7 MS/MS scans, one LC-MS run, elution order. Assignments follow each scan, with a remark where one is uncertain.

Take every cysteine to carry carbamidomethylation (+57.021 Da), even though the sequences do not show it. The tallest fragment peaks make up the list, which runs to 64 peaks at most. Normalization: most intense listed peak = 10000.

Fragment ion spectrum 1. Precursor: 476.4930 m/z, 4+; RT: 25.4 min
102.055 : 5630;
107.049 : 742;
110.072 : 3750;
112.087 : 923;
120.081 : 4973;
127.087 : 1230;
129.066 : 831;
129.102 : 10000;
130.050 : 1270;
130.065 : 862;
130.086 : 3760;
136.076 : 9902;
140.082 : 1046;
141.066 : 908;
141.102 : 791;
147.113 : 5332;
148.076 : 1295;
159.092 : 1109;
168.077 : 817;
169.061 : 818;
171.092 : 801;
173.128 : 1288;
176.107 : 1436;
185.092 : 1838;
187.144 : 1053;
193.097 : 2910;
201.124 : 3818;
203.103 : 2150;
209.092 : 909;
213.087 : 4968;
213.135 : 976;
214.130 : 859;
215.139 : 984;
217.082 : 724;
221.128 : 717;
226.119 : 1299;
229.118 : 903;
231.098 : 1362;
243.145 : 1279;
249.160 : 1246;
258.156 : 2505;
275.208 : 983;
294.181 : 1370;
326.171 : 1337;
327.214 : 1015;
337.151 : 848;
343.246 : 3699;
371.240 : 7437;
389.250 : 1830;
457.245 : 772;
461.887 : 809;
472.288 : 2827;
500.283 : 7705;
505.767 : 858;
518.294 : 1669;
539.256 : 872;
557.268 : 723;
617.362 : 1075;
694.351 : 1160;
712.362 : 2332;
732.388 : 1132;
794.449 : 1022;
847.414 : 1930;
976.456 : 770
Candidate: RTLEPDLTEDDVENKK isolated at M+1
ID confidence: 99%
Other candidates: n/a
Formula: C79H132N22O32
Monoisotopic mass: 1900.9378 Da
Matched intensity: 48%
Annotation: 129.102 (y1-18) | 500.283 (b4) | 371.240 (b3) | 102.055 (imm(E)) | 147.113 (y1) | 130.086 (y1-17) | 343.246 (a3) | 472.288 (a4) | 258.156 (b2) | 712.362 (b6) | 847.414 (y7) | 389.250 (y3) | 518.294 (y4) | 326.171 (PDL internal) | 694.351 (b6-18) | 732.388 (y6) | 617.362 (y5) | 275.208 (y2) | 112.087 (imm(R-17)) | 539.256 (y9^2) | 976.456 (y8)

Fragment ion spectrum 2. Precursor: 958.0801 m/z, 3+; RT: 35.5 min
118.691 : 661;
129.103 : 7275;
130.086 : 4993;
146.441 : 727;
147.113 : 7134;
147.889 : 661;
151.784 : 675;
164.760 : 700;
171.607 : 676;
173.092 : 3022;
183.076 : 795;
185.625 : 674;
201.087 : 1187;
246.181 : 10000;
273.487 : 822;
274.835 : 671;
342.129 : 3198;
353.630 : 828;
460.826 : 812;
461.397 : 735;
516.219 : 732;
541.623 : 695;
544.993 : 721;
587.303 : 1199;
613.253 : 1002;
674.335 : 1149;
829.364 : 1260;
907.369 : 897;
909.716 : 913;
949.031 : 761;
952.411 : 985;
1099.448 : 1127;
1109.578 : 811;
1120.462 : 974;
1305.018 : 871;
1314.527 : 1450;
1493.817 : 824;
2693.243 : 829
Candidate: EAADGYQRCMMAQYNRHDSPEDVK isolated at M+1
ID confidence: 60%
Other candidates: n/a
Annotation: 246.181 (y2) | 129.103 (y1-18) | 147.113 (y1) | 130.086 (y1-17) | 342.129 (PED internal) | 173.092 (a2) | 587.303 (y5) | 201.087 (b2) | 674.335 (y6) | 1099.448 (b18^2) | 1305.018 (b22-17^2) | 183.076 (b2-18)

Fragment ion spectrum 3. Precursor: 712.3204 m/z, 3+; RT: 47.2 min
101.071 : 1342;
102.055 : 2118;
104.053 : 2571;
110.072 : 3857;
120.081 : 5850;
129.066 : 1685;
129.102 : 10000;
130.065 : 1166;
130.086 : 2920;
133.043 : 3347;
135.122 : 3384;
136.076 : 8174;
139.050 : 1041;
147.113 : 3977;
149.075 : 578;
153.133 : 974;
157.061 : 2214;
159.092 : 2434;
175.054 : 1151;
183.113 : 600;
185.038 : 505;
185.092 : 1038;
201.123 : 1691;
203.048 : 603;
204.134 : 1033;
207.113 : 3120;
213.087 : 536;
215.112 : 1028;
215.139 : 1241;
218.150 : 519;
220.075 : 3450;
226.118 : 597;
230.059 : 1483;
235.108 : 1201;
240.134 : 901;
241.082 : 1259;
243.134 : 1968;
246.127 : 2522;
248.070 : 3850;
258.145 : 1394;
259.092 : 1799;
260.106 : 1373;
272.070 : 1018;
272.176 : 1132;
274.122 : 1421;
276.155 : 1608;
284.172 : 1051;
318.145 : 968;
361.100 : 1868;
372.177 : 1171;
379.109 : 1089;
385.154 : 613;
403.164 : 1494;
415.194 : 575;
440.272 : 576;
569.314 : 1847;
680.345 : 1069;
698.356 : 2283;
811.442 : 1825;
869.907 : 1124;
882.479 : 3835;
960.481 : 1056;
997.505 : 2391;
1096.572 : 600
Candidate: CSMQCLEEVDALEERHK isolated at M+1
ID confidence: 99%
Other candidates: n/a
Formula: C85H140N26O32S3
Monoisotopic mass: 2132.9289 Da
Matched intensity: 52%
Annotation: 129.102 (y1-18) | 147.113 (y1) | 110.072 (imm(H)) | 248.070 (b2) | 882.479 (y7) | 220.075 (a2) | 133.043 (a1) | 130.086 (y1-17) | 104.053 (imm(M)) | 997.505 (y8) | 698.356 (y5) | 102.055 (imm(E)) | 361.100 (b3-18) | 569.314 (y4) | 811.442 (y6) | 276.155 (y4-18^2) | 403.164 (CLE internal) | 230.059 (b2-18) | 101.071 (imm(Q)) | 372.177 (LEE internal) | 869.907 (y14-17^2) | 379.109 (b3) | 680.345 (y5-18) | 284.172 (y2) | 385.154 (CLE-18 internal) | 1096.572 (y9) | 440.272 (y3) | 415.194 (EER internal)

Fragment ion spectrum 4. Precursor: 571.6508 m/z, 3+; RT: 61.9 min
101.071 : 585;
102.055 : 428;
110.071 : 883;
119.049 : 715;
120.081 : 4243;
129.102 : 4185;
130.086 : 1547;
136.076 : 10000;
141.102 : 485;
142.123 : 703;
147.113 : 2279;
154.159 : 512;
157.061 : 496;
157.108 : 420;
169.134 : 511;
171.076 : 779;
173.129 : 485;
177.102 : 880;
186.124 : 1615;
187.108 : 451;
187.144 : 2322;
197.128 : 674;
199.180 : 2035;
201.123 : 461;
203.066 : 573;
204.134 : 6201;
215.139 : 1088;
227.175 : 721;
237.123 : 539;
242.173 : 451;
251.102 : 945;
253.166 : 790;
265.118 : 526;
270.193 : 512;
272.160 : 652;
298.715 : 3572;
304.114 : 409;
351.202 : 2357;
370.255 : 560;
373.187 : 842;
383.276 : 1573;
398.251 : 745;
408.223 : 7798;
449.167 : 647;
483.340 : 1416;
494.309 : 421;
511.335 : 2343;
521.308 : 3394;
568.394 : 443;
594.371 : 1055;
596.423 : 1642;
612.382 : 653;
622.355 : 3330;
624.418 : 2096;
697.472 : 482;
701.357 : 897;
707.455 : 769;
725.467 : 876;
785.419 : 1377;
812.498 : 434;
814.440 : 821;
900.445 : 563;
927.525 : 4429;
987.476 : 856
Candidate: ILRQLTSDYTIGFGK isolated at M+1
ID confidence: 99%
Other candidates: n/a
Formula: C78H126N20O23
Monoisotopic mass: 1710.9305 Da
Matched intensity: 80%
Annotation: 136.076 (imm(Y)) | 408.223 (y4) | 204.134 (y2) | 927.525 (b8) | 120.081 (imm(F)) | 129.102 (y1-18) | 521.308 (y5) | 622.355 (y6) | 351.202 (y3) | 511.335 (b4) | 187.144 (LT-28 internal) | 147.113 (y1) | 624.418 (b5) | 199.180 (a2) | 596.423 (a5) | 186.124 (y2-18) | 383.276 (b3) | 130.086 (y1-17) | 483.340 (a4) | 785.419 (y7) | 215.139 (LT internal) | 725.467 (b6) | 987.476 (y9) | 707.455 (b6-18) | 398.251 (LRQ internal) | 227.175 (b2) | 197.128 (LT-18 internal) | 272.160 (TIG internal) | 101.071 (imm(Q)) | 203.066 (SD internal) | 900.445 (y8) | 237.123 (YT-28 internal) | 265.118 (YT internal) | 270.193 (LR internal) | 697.472 (a6) | 187.108 (y2-17) | 812.498 (b7) | 494.309 (b4-17) | 304.114 (TSD internal)

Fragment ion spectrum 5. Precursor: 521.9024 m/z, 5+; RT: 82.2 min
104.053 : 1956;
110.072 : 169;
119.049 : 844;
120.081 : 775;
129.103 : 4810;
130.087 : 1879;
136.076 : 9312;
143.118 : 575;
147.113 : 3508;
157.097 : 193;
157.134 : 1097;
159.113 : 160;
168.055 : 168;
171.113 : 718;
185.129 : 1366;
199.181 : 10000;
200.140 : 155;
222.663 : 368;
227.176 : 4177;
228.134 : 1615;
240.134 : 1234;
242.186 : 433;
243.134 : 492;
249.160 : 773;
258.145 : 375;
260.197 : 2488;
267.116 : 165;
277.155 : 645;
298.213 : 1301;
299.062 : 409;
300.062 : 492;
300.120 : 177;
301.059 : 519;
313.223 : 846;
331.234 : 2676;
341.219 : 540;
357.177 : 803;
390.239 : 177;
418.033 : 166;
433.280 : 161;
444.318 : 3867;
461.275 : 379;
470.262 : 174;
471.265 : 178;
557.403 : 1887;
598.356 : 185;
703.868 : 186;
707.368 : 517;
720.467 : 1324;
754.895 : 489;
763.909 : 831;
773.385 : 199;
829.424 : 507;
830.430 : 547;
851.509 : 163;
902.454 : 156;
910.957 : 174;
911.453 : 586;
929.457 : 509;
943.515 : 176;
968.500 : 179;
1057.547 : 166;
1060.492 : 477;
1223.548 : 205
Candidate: LILGGLEKPEKKEDTTMYLLALK isolated at M+2
ID confidence: 90%
Other candidates: n/a
Formula: C119H203N27O35S
Monoisotopic mass: 2602.4656 Da
Matched intensity: 85%
Annotation: 199.181 (a2) | 136.076 (imm(Y)) | 129.103 (y1-18) | 227.176 (b2) | 444.318 (y4) | 147.113 (y1) | 331.234 (y3) | 260.197 (y2) | 104.053 (imm(M)) | 557.403 (y5) | 130.087 (y1-17) | 228.134 (LGG internal) | 185.129 (LA internal) | 720.467 (y6) | 298.213 (LLA internal) | 240.134 (EK-18 internal) | 157.134 (LA-28 internal) | 313.223 (y3-18) | 357.177 (GGLE internal) | 249.160 (YL-28 internal) | 171.113 (LG internal) | 277.155 (YL internal) | 143.118 (LG-28 internal) | 341.219 (ILGG internal) | 243.134 (LE internal) | 242.186 (y2-18) | 461.275 (YLLA internal) | 258.145 (EK internal) | 222.663 (y4^2) | 390.239 (YLL internal) | 851.509 (y7)

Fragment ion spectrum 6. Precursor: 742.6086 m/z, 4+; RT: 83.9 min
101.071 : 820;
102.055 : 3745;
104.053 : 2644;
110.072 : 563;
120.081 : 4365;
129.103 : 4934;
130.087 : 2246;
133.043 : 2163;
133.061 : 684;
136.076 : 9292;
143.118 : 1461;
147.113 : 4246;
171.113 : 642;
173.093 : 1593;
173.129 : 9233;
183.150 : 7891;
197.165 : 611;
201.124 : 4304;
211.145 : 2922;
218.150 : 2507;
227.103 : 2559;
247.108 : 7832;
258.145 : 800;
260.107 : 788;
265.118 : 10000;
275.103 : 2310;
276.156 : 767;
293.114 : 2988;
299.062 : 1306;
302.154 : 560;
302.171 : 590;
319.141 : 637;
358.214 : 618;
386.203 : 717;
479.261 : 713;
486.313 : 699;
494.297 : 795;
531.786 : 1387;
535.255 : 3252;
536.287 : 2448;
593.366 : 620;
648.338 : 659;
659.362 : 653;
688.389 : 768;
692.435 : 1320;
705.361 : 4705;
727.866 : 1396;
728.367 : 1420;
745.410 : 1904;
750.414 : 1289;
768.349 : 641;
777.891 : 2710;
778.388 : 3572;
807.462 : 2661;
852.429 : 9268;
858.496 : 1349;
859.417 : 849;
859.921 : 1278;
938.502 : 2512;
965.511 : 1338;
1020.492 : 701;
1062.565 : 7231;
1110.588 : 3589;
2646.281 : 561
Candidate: KLLMMAGIDDCYTSARGCTATLGNFAK isolated at M+2
ID confidence: 90%
Other candidates: n/a
Formula: C125H205N35O40S4
Monoisotopic mass: 2964.3966 Da
Matched intensity: 36%
Annotation: 136.076 (imm(Y)) | 129.103 (y1-18) | 120.081 (imm(F)) | 201.124 (y2-17) | 147.113 (y1) | 778.388 (y15^2 iso1) | 777.891 (y15^2) | 104.053 (imm(M)) | 218.150 (y2) | 536.287 (y5) | 130.087 (y1-17) | 133.043 (imm(C(cam))) | 745.410 (b7) | 858.496 (b8) | 750.414 (y7) | 859.921 (y16^2 iso1) | 859.417 (y16^2) | 260.107 (MAG internal) | 688.389 (b6) | 386.203 (TLGN internal) | 479.261 (y4) | 486.313 (b4) | 648.338 (y12^2) | 319.141 (GNF internal) | 358.214 (LLM internal)

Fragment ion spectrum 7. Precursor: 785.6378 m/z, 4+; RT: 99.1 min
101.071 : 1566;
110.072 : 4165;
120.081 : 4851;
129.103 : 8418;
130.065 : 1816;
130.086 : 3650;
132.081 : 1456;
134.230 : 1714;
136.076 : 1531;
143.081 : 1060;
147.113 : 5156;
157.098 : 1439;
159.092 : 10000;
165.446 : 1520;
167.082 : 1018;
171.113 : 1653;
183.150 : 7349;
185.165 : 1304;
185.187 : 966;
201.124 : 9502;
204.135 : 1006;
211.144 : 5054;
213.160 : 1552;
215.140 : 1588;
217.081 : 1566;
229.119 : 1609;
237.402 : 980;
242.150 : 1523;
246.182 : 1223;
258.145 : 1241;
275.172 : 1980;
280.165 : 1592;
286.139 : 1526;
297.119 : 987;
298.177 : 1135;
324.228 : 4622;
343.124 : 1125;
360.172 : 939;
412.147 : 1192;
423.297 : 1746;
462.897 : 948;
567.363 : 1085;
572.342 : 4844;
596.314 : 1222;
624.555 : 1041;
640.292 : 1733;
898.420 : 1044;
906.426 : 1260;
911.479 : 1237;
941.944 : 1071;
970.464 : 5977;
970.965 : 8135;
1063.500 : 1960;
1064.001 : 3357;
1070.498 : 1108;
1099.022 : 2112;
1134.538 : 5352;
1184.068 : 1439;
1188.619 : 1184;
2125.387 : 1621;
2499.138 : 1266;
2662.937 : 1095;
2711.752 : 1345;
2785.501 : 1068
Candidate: TN(deam)GSSPLLVAAWGACTLTRECNRQAFQK isolated at M+2
ID confidence: 90%
Other candidates: n/a
Formula: C133H213N41O43S2
Monoisotopic mass: 3136.5182 Da
Matched intensity: 53%
Annotation: 159.092 (imm(W)) | 129.103 (y1-18) | 970.965 (b19-17^2) | 970.464 (y16^2) | 1134.538 (y19^2) | 147.113 (y1) | 120.081 (imm(F)) | 324.228 (PLL internal) | 130.086 (y1-17) | 1064.001 (y17^2 iso1) | 1099.022 (y18^2) | 275.172 (y2) | 1063.500 (y17^2) | 423.297 (PLLV internal) | 640.292 (b7-18) | 280.165 (SPL-18 internal) | 101.071 (imm(Q)) | 217.081 (b2) | 242.150 (VAA internal) | 1184.068 (y20^2) | 2499.138 (b23-18) | 906.426 (y14^2) | 258.145 (y2-17) | 298.177 (SPL internal) | 343.124 (b4-18) | 941.944 (y15^2)

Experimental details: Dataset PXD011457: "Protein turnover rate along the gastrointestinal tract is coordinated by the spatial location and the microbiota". The material is from Mus musculus. The study measures protein turnover and expression of intestinal epithelial cell proteins in mice by in vivo stable isotope labelling over time. Five intestinal segments are compared, and germ-free mice are compared with conventionally raised mice. Epithelial cells were lysed in boiling SDS buffer, digested with LysC by FASP and fractionated by SAX into pH fractions. Mucus samples were prepared by FASP with guanidinium chloride. Analysis was by nanoLC-MS/MS on a Q Exactive. Conditions of this sample: fraction: SAX fraction pH 3. Method used for fragmentation: HCD.